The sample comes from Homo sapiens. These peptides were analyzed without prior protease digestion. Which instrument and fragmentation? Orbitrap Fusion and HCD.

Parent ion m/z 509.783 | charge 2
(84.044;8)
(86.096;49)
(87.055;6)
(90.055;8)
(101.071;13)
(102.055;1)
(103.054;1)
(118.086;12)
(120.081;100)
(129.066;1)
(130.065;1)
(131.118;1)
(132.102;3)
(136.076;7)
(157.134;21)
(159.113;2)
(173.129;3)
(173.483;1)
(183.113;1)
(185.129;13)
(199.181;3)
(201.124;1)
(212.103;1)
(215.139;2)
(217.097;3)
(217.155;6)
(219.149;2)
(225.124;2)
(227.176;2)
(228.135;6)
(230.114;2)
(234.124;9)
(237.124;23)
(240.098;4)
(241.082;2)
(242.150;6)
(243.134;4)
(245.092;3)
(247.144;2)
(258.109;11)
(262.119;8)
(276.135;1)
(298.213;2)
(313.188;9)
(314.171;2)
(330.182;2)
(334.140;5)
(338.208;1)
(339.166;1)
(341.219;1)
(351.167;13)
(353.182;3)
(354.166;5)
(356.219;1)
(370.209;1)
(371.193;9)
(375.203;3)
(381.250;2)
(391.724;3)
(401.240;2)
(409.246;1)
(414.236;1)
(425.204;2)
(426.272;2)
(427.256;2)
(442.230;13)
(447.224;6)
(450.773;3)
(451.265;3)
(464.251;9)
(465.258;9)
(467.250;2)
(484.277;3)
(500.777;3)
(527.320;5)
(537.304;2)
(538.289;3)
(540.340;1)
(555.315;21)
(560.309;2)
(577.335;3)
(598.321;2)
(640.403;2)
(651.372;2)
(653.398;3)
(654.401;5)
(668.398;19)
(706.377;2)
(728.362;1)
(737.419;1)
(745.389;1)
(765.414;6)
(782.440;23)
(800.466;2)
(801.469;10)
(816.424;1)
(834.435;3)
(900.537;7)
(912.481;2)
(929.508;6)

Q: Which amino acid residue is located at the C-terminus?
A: Alanine (A).

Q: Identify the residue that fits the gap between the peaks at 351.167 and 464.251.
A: The peaks are 113.084 apart, matching leucine or isoleucine (L/I) with residue mass 113.084.

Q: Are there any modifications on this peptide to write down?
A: Nope.

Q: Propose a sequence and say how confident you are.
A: ALQELLNFA - 0.99

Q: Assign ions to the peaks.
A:
y1 +A: 90.055
y2 +F: 237.124
y3 +N: 351.167
y4 +L: 464.251
y5 +L: 577.335
y6 +E: 706.377
y7 +Q: 834.435
b2 +AL: 185.129
b3 +Q: 313.188
b4 +E: 442.230
b5 +L: 555.315
b6 +L: 668.398
b7 +N: 782.440
b8 +F: 929.508
y3-NH3: 334.140
y4-NH3: 447.224
y5-NH3: 560.309
y7-H2O: 816.424
b4-NH3: 425.204
b5-H2O: 537.304
b5-NH3: 538.289
b6-NH3: 651.372
b7-NH3: 765.414
b8-NH3: 912.481
a2: 157.134
a4: 414.236
a5: 527.320
a6: 640.403
precursor-H2O 2+: 500.777
LL-CO internal: 199.181
EL-CO internal: 215.139
EL-H2O internal: 225.124
LL internal: 227.176
LN internal: 228.135
QE-CO internal: 230.114
NF-CO internal: 234.124
QE-H2O internal: 240.098
LQ internal: 242.150
EL internal: 243.134
QE internal: 258.109
NF internal: 262.119
ELL-H2O internal: 338.208
LLN internal: 341.219
LQE-H2O internal: 353.182
ELL internal: 356.219
LQE internal: 371.193
LNF internal: 375.203
LQEL internal: 484.277
immonium E-H2O: 84.044
immonium L/I: 86.096
immonium N: 87.055
immonium Q: 101.071
immonium E: 102.055
immonium F: 120.081